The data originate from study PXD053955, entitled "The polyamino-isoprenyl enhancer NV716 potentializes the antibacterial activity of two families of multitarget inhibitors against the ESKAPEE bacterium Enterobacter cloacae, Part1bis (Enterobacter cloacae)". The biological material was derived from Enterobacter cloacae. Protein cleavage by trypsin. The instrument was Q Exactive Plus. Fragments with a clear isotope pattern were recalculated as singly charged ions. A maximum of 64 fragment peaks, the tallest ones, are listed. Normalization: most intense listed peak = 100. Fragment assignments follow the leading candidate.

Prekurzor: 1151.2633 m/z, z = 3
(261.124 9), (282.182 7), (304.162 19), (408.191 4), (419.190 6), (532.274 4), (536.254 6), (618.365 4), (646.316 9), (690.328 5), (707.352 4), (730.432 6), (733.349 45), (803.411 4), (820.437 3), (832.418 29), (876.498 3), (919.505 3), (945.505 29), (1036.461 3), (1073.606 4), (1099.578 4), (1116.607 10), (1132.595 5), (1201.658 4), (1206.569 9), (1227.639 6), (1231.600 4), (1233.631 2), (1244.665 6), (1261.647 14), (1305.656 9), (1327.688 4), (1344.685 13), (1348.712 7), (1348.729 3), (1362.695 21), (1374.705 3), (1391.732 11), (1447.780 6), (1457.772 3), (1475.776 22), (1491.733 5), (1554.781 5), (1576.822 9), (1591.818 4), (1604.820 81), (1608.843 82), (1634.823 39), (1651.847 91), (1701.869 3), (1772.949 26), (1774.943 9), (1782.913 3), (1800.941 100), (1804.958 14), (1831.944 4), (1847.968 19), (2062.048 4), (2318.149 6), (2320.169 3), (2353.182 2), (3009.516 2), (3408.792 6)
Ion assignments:
- 304.162: y2
- 419.190: y3
- 532.274: y4
- 646.316: y5
- 733.349: y6
- 832.418: y7
- 945.505: y8
- 1116.607: y9
- 1244.665: y10
- 1391.732: y11
- 1554.781: y12
- 1651.847: y13
- 1847.968: y15
- 2320.169: y19
- 1132.595: b10
- 1261.647: b11
- 1362.695: b12
- 1475.776: b13
- 1604.820: b14
- 1701.869: b15
- 1800.941: b16
- 1099.578: y9-17
- 1227.639: y10-17
- 1374.705: y11-17
- 1634.823: y13-17
- 282.182: b3-18
- 1344.685: b12-18
- 1457.772: b13-18
- 1447.780: a13
- 1576.822: a14
- 1772.949: a16
- 261.124: int PY
- 408.191: int PYF
- 536.254: int PYFQ
- 707.352: int PYFQK(carb)
- 820.437: int PYFQK(carb)L
Plausible peptides: {"ISVVGIYRDEETLEPVPYFQK(carb)LVSNIDER": "strong, 90%"}
Modifications: carbamylation on K21; Explained intensity: 76%; Cleavages seen: 18 of 28; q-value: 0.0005; Protein's organism: Enterobacter cloacae; Precursor neutral mass: 3450.768 Da; Residues the ladder does not order: I1-E10, E28-R29